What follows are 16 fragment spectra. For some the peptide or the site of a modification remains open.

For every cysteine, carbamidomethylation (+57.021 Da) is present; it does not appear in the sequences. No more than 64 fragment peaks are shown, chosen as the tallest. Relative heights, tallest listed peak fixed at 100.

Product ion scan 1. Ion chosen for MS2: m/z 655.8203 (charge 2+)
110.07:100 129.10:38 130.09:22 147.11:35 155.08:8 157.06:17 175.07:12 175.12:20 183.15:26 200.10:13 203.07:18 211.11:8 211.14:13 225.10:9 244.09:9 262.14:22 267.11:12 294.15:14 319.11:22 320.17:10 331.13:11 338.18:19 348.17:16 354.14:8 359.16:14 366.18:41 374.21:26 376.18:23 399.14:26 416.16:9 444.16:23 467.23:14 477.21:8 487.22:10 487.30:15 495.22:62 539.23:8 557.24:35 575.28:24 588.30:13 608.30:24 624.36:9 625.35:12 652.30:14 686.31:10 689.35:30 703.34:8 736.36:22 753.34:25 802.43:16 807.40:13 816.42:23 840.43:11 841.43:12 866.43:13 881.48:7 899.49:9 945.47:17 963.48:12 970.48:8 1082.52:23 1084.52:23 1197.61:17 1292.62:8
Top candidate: (fo)-ISHELQAQNDK [90%]
Mods: formylation on the N-terminus; Monoisotopic mass: 1309.6262 Da; Error: -0.1 ppm; Matched intensity: 53%; Precursor neutral mass: 1309.626 Da
Peak annotations: 147.11 y1; 262.14 y2; 376.18 y3; 575.28 y5; 703.34 y6; 816.42 y7; 945.47 y8; 1082.52 y9; 366.18 b3; 495.22 b4; 608.30 b5; 736.36 b6; 807.40 b7; 129.10 y1-18; 130.09 y1-17; 359.16 y3-17; 487.22 y4-17; 686.31 y6-17; 211.11 b2-18; 348.17 b3-18; 477.21 b4-18; 338.18 a3; 467.23 a4; 200.10 QA internal; 225.10 SH internal; 267.11 HE internal; 354.14 SHE internal; 110.07 immonium H

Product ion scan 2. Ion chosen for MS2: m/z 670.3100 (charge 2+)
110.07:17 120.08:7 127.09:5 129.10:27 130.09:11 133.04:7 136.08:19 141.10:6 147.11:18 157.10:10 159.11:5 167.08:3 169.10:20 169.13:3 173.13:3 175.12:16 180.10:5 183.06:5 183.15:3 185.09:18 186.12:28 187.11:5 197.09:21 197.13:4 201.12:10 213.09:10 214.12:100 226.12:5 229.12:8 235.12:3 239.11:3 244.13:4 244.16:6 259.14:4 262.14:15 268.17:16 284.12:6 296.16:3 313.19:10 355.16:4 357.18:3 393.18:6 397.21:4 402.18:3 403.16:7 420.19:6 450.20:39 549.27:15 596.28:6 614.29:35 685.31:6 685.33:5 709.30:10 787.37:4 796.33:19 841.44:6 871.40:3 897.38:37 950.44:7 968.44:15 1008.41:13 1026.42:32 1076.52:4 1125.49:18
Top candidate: VNVETSCVGMDK selected as M+1 [99%]
Mods: only the fixed ones; Monoisotopic mass: 1337.5955 Da; Matched intensity: 60%; Precursor neutral mass: 1338.605 Da (M+1 peak)
Peak annotations: 147.11 y1; 262.14 y2; 393.18 y3; 450.20 y4; 549.27 y5; 709.30 y6; 796.33 y7; 897.38 y8; 1026.42 y9; 1125.49 y10; 214.12 b2; 313.19 b3; 129.10 y1-18; 130.09 y1-17; 244.13 y2-18; 1008.41 y9-18; 197.09 b2-17; 296.16 b3-17; 871.40 b8-18; 186.12 a2; 157.10 VG internal; 201.12 VE-28 internal; 229.12 VE internal; 133.04 immonium C(cam)

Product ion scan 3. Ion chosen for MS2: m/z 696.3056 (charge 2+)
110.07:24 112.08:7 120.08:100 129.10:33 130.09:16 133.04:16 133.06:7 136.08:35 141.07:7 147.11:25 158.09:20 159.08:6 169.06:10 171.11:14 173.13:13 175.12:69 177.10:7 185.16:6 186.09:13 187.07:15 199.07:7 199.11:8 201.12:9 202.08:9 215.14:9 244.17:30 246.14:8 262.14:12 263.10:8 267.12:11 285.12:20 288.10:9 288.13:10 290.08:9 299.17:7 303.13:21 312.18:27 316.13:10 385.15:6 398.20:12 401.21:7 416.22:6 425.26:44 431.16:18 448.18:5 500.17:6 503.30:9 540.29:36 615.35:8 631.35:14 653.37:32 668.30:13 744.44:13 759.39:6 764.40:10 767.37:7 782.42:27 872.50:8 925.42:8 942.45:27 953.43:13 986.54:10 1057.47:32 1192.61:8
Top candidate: EGFDCEIDIHR selected as M+1 [99%]
Mods: only the fixed ones; Monoisotopic mass: 1389.5983 Da; Matched intensity: 52%; Precursor neutral mass: 1390.597 Da (M+1 peak)
Peak annotations: 175.12 y1; 312.18 y2; 425.26 y3; 540.29 y4; 653.37 y5; 782.42 y6; 942.45 y7; 1057.47 y8; 187.07 b2; 158.09 y1-17; 764.40 y6-18; 925.42 y7-17; 169.06 b2-18; 316.13 b3-18; 431.16 b4-18; 159.08 a2; 263.10 FD internal; 290.08 CE internal; 110.07 immonium H; 120.08 immonium F; 133.04 immonium C(cam)

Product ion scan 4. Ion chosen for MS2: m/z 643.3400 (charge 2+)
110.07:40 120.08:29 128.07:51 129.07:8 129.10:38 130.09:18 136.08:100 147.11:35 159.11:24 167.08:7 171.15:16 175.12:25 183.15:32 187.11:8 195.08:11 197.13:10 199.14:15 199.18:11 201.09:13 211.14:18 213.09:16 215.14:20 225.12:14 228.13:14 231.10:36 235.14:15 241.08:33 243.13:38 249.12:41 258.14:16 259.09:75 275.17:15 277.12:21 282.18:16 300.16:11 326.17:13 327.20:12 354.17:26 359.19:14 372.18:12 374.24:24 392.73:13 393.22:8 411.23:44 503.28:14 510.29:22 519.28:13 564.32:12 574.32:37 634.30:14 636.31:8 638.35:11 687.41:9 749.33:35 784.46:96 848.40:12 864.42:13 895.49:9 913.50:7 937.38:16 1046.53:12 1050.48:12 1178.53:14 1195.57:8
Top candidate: EELEPIAEVQK selected as M+1 [99%]
Mods: none; Monoisotopic mass: 1283.6609 Da; Matched intensity: 43%; Precursor neutral mass: 1284.665 Da (M+1 peak)
Peak annotations: 147.11 y1; 275.17 y2; 374.24 y3; 503.28 y4; 574.32 y5; 687.41 y6; 784.46 y7; 392.73 y7^2; 913.50 y8; 259.09 b2; 372.18 b3; 129.10 y1-18; 130.09 y1-17; 258.14 y2-17; 895.49 y8-18; 241.08 b2-18; 354.17 b3-18; 231.10 a2; 282.18 PIA internal; 300.16 AEV internal; 411.23 EPIA internal; 510.29 PIAEV internal; 638.35 PIAEVQ internal

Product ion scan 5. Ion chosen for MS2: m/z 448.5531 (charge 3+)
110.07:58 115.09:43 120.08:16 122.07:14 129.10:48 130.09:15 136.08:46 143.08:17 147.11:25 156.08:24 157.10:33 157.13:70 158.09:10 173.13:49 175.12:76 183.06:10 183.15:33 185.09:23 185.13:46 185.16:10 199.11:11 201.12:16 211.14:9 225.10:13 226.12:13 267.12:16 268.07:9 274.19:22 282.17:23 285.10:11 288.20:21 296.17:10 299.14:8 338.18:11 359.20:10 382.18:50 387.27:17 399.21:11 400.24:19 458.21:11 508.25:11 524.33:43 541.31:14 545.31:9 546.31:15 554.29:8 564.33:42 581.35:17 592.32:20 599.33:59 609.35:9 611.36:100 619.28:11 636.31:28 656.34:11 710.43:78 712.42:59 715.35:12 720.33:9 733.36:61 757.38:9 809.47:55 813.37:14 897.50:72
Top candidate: AASLEDTN(deam)SLGHK [75%] or another sequence or form [25%]
Precursor neutral mass: 1342.637 Da
Peak annotations: 147.11 y1; 541.31 y5; 656.34 y6; 757.38 y7; 143.08 b2; 129.10 y1-18; 130.09 y1-17; 115.09 a2; 110.07 immonium H

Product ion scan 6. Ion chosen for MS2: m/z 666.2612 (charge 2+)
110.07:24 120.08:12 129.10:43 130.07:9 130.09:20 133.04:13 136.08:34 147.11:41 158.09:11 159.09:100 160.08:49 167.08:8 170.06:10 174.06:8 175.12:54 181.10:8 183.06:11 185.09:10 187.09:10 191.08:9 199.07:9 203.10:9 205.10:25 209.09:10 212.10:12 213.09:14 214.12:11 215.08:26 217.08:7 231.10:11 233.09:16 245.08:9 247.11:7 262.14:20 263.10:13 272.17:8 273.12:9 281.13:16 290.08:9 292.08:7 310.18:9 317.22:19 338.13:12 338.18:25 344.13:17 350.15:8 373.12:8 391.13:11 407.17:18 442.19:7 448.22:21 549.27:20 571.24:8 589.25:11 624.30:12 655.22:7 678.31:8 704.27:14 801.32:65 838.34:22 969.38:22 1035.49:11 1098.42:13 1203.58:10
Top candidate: MTEMCETWDK selected as M+1 [99%]
Mods: only the fixed ones; Monoisotopic mass: 1329.5039 Da; Matched intensity: 40%; Precursor neutral mass: 1330.508 Da (M+1 peak)
Peak annotations: 147.11 y1; 262.14 y2; 448.22 y3; 549.27 y4; 678.31 y5; 838.34 y6; 969.38 y7; 1098.42 y8; 233.09 b2; 129.10 y1-18; 130.09 y1-17; 215.08 b2-18; 344.13 b3-18; 205.10 a2; 373.12 CET-18 internal; 391.13 CET internal; 133.04 immonium C(cam); 159.09 immonium W

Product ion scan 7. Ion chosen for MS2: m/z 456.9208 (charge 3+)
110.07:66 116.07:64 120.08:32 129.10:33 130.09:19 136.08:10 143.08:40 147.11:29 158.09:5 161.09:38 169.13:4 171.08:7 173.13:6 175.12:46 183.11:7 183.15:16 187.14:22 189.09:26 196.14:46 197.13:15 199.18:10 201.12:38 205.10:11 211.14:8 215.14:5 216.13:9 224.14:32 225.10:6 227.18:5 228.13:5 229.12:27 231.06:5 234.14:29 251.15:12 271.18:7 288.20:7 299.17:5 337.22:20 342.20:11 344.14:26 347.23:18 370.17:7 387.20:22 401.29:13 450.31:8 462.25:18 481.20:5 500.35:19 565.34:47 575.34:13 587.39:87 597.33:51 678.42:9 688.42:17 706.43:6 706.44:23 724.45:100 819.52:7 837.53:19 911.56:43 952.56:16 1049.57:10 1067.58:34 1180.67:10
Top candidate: STLDDLHSVIIR [99%]
Mods: none; Monoisotopic mass: 1367.7409 Da; Error: -0.2 ppm; Matched intensity: 40%; Precursor neutral mass: 1367.741 Da
Peak annotations: 175.12 y1; 288.20 y2; 401.29 y3; 500.35 y4; 587.39 y5; 724.45 y6; 837.53 y7; 952.56 y8; 1067.58 y9; 1180.67 y10; 189.09 b2; 158.09 y1-17; 271.18 y2-17; 706.44 y6-18; 819.52 y7-18; 1049.57 y9-18; 171.08 b2-18; 161.09 a2; 344.14 LDD internal; 481.20 DDLH internal; 110.07 immonium H

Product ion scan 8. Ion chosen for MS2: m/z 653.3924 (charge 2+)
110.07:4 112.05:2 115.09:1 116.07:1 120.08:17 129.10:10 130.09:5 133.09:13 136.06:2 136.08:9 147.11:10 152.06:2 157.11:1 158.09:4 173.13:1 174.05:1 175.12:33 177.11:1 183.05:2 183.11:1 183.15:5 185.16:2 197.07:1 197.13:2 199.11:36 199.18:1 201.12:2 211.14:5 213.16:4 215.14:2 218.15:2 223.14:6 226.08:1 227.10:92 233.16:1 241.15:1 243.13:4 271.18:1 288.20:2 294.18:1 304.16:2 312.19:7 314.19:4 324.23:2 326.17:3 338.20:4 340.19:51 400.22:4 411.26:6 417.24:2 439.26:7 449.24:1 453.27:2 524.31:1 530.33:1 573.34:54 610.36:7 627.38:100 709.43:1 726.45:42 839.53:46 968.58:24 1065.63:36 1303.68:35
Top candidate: (fo)-VLPEIVPILER [90%]
Mods: formylation on the N-terminus; Monoisotopic mass: 1304.7704 Da; Error: -0.1 ppm; Matched intensity: 72%; Precursor neutral mass: 1304.770 Da
Peak annotations: 175.12 y1; 304.16 y2; 417.24 y3; 530.33 y4; 627.38 y5; 314.19 y5^2; 726.45 y6; 839.53 y7; 968.58 y8; 1065.63 y9; 241.15 b2; 157.11 y1-18; 158.09 y1-17; 400.22 y3-17; 610.36 y5-17; 709.43 y6-17; 524.31 y9-18^2; 223.14 b2-18; 449.24 b4-18; 213.16 a2; 183.15 LP-28 internal; 197.13 VP internal; 199.11 PE-28 internal; 211.14 LP internal; 215.14 EI-28 internal; 227.10 PE internal; 243.13 EI internal; 324.23 PIL internal; 340.19 LPE internal; 439.26 PEIV internal; 453.27 LPEI internal

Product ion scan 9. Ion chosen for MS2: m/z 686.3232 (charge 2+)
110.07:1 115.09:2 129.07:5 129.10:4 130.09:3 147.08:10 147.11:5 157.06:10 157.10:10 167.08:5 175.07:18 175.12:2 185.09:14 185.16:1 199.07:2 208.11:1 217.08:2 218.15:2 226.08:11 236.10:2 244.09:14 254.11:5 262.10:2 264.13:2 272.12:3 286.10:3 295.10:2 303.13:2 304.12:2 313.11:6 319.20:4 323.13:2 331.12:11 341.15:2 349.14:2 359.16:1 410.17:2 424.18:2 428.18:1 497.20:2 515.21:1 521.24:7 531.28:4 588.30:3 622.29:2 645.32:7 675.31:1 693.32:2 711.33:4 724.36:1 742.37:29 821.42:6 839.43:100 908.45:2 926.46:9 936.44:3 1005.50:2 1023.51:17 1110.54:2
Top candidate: SSSSPSPPGGPDTAK [99%]
Mods: none; Monoisotopic mass: 1370.6314 Da; Error: +0.3 ppm; Matched intensity: 84%; Precursor neutral mass: 1370.632 Da
Peak annotations: 147.11 y1; 218.15 y2; 319.20 y3; 531.28 y5; 588.30 y6; 645.32 y7; 742.37 y8; 839.43 y9; 926.46 y10; 1023.51 y11; 1110.54 y12; 175.07 b2; 262.10 b3; 349.14 b4; 129.10 y1-18; 130.09 y1-17; 724.36 y8-18; 821.42 y9-18; 908.45 y10-18; 1005.50 y11-18; 157.06 b2-18; 244.09 b3-18; 331.12 b4-18; 428.18 b5-18; 515.21 b6-18; 147.08 a2; 157.10 SP-28 internal; 167.08 SP-18 internal; 185.09 SP internal; 199.07 DT-18 internal; 217.08 DT internal; 254.11 SSP-18 internal; 272.12 SSP internal; 359.16 SSSP internal; 424.18 PGGPD internal; 521.24 PPGGPD internal

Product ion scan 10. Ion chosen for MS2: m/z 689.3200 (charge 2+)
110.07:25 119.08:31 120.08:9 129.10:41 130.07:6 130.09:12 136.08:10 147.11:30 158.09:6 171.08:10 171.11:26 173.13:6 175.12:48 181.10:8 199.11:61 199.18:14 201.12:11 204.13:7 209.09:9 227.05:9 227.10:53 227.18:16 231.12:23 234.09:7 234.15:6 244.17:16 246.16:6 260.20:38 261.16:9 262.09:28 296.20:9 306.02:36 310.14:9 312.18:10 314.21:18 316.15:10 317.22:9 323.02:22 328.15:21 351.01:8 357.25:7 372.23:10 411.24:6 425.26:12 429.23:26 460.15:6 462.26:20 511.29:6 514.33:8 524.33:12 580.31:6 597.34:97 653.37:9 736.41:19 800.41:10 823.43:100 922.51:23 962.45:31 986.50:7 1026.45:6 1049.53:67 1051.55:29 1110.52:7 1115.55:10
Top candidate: TCESVM(ox)EVLHR selected as M+1 [90%]
Mods: oxidation on M6; Monoisotopic mass: 1375.6224 Da; Matched intensity: 21%; Precursor neutral mass: 1376.625 Da (M+1 peak)
Peak annotations: 175.12 y1; 312.18 y2; 425.26 y3; 524.33 y4; 653.37 y5; 800.41 y6; 986.50 y8; 1115.55 y9; 262.09 b2; 158.09 y1-17; 736.41 y6-64; 922.51 y8-64; 1051.55 y9-64; 460.15 b4-18; 234.09 a2; 110.07 immonium H

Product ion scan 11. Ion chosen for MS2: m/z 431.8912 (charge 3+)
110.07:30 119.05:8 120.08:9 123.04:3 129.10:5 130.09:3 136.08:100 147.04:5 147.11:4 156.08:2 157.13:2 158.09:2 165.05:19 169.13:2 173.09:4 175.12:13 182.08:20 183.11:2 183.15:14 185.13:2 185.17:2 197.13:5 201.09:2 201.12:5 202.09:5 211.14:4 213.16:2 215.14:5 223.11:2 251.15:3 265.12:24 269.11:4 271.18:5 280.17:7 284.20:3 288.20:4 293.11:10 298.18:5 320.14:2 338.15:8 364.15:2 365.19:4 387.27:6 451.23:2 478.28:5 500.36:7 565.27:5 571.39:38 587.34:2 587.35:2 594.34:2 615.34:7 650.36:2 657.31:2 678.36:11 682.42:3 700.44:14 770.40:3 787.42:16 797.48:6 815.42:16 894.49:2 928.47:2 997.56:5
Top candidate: AEHLNLHPISY [99%]
Mods: none; Monoisotopic mass: 1292.6513 Da; Error: +0.3 ppm; Matched intensity: 47%; Precursor neutral mass: 1292.652 Da
Peak annotations: 182.08 y1; 269.11 y2; 201.09 b2; 338.15 b3; 451.23 b4; 565.27 b5; 678.36 b6; 815.42 b7; 320.14 b3-18; 173.09 a2; 650.36 a6; 787.42 a7; 280.17 PIS-18 internal; 298.18 PIS internal; 365.19 HLN internal; 478.28 HLNL internal; 110.07 immonium H; 136.08 immonium Y

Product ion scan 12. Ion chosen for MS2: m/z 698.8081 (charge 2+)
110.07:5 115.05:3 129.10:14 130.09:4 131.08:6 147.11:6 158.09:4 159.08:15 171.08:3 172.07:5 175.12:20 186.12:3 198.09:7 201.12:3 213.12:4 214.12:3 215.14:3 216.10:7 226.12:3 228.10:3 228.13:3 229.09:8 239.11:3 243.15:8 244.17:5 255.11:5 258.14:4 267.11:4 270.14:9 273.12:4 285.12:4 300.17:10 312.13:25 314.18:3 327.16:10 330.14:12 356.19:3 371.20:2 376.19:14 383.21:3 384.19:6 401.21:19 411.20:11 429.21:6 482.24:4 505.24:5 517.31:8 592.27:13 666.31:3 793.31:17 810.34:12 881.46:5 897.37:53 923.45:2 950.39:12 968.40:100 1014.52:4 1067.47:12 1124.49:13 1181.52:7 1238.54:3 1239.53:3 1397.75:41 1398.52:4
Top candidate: TGGGGVASW(diox)SESNR [90%]
Mods: dioxidation on W9; Monoisotopic mass: 1395.6015 Da; Error: +0.1 ppm; Matched intensity: 69%; Precursor neutral mass: 1395.602 Da
Peak annotations: 175.12 y1; 376.19 y3; 505.24 y4; 592.27 y5; 810.34 y6; 897.37 y7; 968.40 y8; 1067.47 y9; 1124.49 y10; 1181.52 y11; 1238.54 y12; 159.08 b2; 216.10 b3; 273.12 b4; 330.14 b5; 429.21 b6; 158.09 y1-17; 793.31 y6-17; 950.39 y8-18; 198.09 b3-18; 255.11 b4-18; 312.13 b5-18; 411.20 b6-18; 482.24 b7-18; 131.08 a2; 401.21 a6; 115.05 GG internal; 172.07 GGG internal; 214.12 GGV internal; 228.13 GVA internal; 229.09 GGGG internal; 258.14 VAS internal

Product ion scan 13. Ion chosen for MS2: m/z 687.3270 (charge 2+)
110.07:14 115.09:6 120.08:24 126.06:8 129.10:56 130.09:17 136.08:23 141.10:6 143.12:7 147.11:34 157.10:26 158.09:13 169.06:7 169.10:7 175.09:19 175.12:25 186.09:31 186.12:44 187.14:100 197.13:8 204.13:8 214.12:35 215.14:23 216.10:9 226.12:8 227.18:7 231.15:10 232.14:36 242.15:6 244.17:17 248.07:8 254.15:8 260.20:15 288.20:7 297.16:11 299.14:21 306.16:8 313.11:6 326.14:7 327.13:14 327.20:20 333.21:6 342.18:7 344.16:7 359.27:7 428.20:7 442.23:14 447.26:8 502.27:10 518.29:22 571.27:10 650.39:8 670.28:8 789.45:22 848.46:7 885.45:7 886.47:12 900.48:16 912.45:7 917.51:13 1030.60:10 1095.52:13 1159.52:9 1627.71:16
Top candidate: TLSCM(ox)DYQVLK [99%]
Mods: oxidation on M5; Monoisotopic mass: 1372.6367 Da; Error: +2.0 ppm; Matched intensity: 33%; Precursor neutral mass: 1372.639 Da
Peak annotations: 147.11 y1; 260.20 y2; 359.27 y3; 650.39 y5; 912.45 y7; 1159.52 y9; 215.14 b2; 129.10 y1-18; 130.09 y1-17; 848.46 y7-64; 1095.52 y9-64; 197.13 b2-18; 187.14 a2; 136.08 immonium Y

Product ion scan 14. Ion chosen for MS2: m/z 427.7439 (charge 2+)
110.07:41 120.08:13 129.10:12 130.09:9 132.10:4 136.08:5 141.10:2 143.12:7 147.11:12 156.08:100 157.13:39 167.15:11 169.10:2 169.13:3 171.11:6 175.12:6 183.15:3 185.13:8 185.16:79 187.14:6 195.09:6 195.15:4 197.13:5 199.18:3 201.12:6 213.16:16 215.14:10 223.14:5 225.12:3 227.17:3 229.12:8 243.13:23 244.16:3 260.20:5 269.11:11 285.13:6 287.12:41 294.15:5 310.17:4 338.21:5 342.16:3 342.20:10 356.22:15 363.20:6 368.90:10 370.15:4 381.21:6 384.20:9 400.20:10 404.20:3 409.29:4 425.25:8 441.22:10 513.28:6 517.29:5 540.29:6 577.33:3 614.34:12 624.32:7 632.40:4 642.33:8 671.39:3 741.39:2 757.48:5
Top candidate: IVELMLH [75%] or IVELLMH [20%]
These differ by one swap of neighbours.
Precursor neutral mass: 853.473 Da
Peak annotations, taking the likeliest candidate: 156.08 y1; 400.20 y3; 513.28 y4; 642.33 y5; 741.39 y6; 213.16 b2; 342.20 b3; 624.32 y5-18; 195.15 b2-18; 185.16 a2; 201.12 VE-28 internal; 215.14 EL-28 internal; 225.12 EL-18 internal; 229.12 VE internal; 243.13 EL internal; 110.07 immonium H

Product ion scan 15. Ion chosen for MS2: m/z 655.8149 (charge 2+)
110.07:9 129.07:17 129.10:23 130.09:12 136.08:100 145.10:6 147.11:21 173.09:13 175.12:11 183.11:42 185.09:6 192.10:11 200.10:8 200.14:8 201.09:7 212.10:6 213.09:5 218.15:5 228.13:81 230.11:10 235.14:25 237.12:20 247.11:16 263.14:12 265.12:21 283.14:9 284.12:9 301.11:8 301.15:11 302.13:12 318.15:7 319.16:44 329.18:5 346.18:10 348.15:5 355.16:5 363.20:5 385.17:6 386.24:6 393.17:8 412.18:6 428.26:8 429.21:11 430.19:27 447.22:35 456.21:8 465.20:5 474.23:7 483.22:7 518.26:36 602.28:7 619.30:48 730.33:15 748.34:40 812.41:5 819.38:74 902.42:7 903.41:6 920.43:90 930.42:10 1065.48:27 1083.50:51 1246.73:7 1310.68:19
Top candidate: GAVYTAETAQGDK [99%]
Mods: none; Monoisotopic mass: 1309.6150 Da; Error: +0.2 ppm; Matched intensity: 78%; Protein match: Valine--tRNA ligase (LOC118269317, A0A9R0DXX1); Precursor neutral mass: 1309.615 Da
Peak annotations: 147.11 y1; 319.16 y3; 447.22 y4; 518.26 y5; 619.30 y6; 748.34 y7; 819.38 y8; 920.43 y9; 1083.50 y10; 129.07 b2; 228.13 b3; 129.10 y1-18; 130.09 y1-17; 301.15 y3-18; 302.13 y3-17; 429.21 y4-18; 430.19 y4-17; 602.28 y6-17; 730.33 y7-18; 902.42 y9-18; 1065.48 y10-18; 200.14 a3; 145.10 TA-28 internal; 173.09 TA internal; 200.10 AQ internal; 201.09 AE internal; 235.14 VY-28 internal; 237.12 YT-28 internal; 247.11 YT-18 internal; 263.14 VY internal; 265.12 YT internal; 301.11 QGD internal; 465.20 YTAE internal; 136.08 immonium Y

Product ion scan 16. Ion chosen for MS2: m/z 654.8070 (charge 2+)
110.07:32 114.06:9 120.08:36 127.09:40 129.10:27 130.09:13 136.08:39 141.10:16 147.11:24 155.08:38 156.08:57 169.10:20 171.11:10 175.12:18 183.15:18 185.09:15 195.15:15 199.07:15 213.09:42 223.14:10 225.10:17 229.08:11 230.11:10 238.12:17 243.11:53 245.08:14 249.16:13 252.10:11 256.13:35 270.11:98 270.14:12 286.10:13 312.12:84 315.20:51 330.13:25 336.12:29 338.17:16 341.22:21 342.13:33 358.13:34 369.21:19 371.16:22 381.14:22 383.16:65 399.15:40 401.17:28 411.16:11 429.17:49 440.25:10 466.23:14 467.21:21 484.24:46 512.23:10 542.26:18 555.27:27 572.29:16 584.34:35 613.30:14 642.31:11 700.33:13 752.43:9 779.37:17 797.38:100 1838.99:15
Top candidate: GPDELPSAIADSH [99%]
Mods: none; Monoisotopic mass: 1307.5994 Da; Error: +0.1 ppm; Matched intensity: 51%; Precursor neutral mass: 1307.599 Da
Peak annotations: 156.08 y1; 243.11 y2; 358.13 y3; 429.17 y4; 542.26 y5; 613.30 y6; 700.33 y7; 797.38 y8; 155.08 b2; 270.11 b3; 399.15 b4; 512.23 b5; 225.10 y2-18; 411.16 y4-18; 779.37 y8-18; 252.10 b3-18; 381.14 b4-18; 127.09 a2; 371.16 a4; 484.24 a5; 238.12 PSA-18 internal; 256.13 PSA internal; 342.13 PDE internal; 369.21 LPSA internal; 555.27 PSAIAD internal; 110.07 immonium H

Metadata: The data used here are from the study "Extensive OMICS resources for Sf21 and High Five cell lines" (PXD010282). Organisms in this study: Spodoptera frugiperda and Trichoplusia ni. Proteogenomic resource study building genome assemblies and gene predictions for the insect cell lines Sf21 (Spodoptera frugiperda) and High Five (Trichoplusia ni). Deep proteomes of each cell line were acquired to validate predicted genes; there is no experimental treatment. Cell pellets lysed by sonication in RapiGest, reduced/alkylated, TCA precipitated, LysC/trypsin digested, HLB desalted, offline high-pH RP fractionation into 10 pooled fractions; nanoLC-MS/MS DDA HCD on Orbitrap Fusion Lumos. The proteins underwent trypsin digestion. The peak lists were processed by MaxQuant, which moves fragments of known charge to their 1+ m/z.